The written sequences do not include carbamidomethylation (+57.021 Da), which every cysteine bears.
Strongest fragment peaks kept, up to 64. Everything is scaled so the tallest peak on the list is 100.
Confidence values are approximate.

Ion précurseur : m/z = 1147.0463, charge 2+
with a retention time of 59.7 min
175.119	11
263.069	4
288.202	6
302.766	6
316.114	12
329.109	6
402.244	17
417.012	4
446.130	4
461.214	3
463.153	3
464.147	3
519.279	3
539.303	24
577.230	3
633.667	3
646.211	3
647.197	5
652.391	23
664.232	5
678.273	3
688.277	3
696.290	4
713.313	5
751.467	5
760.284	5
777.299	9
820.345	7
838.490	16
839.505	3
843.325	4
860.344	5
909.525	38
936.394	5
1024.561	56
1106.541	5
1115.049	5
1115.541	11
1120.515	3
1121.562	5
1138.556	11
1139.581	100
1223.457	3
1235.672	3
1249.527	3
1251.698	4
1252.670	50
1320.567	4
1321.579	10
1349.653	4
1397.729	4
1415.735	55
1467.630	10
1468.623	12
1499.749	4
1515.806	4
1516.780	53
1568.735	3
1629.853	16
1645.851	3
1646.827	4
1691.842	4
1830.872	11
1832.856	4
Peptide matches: {"AEDM[+15.9949]SNLTYLN[+0.9840]DASVLHNLR": "confident"}
Molecular formula: C96H153N27O36S
Calculated mass: 2292.0692 Da
Bond coverage: 16 of 19
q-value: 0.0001
Annotated peaks:
175.119: y1
263.069: int. DM[+15.9949]
288.202: y2
316.114: b3
402.244: y3
463.153: b4
464.147: int. DM[+15.9949]SN
539.303: y4
646.211: b6-H2O
647.197: b6-NH3
652.391: y5
664.232: b6
713.313: b7-CH4SO
751.467: y6
760.284: b7-NH3
777.299: b7
838.490: y7
860.344: b8-H2O
909.525: y8
1024.561: y9
1115.049: p-CH4SO 2+
1115.541: p-CH4SO 2+ M+1
1121.562: y10-H2O
1139.581: y10
1252.670: y11
1320.567: b12-CH4SO
1397.729: y12-H2O
1415.735: y12
1499.749: y13-NH3
1516.780: y13
1629.853: y14

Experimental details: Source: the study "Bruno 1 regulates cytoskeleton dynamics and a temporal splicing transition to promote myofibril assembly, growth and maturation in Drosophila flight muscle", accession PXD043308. Organism of origin: Drosophila melanogaster. Sample conditions: material: flight muscle. Proteolysis: trypsin. Instrument: Q Exactive HF, HCD.